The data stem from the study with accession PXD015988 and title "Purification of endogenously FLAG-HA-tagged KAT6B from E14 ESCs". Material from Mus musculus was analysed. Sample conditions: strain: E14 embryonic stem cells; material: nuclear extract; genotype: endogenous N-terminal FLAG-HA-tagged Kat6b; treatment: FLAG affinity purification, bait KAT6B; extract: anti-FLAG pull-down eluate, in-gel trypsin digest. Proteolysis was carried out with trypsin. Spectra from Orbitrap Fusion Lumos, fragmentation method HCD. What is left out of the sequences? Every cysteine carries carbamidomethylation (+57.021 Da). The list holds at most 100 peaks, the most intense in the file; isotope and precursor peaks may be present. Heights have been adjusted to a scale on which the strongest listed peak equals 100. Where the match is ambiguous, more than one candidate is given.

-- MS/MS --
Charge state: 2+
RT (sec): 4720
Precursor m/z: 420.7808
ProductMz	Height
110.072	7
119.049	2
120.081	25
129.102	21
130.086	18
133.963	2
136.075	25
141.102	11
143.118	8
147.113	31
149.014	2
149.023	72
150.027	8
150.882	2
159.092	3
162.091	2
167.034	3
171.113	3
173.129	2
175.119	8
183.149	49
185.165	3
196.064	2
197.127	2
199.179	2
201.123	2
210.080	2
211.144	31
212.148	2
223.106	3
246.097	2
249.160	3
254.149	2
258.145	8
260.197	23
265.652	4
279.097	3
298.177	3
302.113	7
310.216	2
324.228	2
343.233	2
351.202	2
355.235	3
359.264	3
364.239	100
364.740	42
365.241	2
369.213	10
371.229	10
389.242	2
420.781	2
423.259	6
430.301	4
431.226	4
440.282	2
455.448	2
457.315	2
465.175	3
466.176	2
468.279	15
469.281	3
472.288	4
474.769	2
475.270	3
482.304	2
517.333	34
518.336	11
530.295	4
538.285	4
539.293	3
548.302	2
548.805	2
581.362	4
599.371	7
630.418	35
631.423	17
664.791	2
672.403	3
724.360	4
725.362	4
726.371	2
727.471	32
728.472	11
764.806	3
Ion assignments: [(364.239, "y7++"), (183.149, "a2+"), (364.740, "y7++ M+1"), (630.418, "y6+"), (517.333, "y5+"), (727.471, "y7+"), (147.113, "y1+"), (211.144, "b2+"), (260.197, "y2+"), (129.102, "y1-H2O+"), (130.086, "y1-NH3+"), (631.423, "y6+ M+1"), (468.279, "int(PLSAV)"), (728.472, "y7+ M+1"), (518.336, "y5+ M+1"), (371.229, "int(LSAV)"), (369.213, "int(PLSA)"), (258.145, "int(SAV)"), (143.118, "int(AV-CO)"), (430.301, "y4+"), (581.362, "b6+"), (355.235, "y7-H2O++"), (298.177, "int(PLS)"), (171.113, "int(AV)"), (359.264, "y3+"), (469.281, "int(PLSAV) M+1"), (212.148, "b2+ M+1"), (324.228, "b3+"), (365.241, "y7++ M+2"), (173.129, "int(LS-CO)"), (201.123, "int(LS)"), (420.781, "precursor++")]
Hits:
- LPLSAVLK (confidence 99%)
Molecular formula: C40H73N9O10; Monoisotopic mass: 839.5480 Da; Precursor error: -1.2 ppm; Explained intensity: 65%; Cleavages seen: 7 of 7; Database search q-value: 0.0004; Precursor neutral mass: 839.547 Da; Residues the ladder does not order: none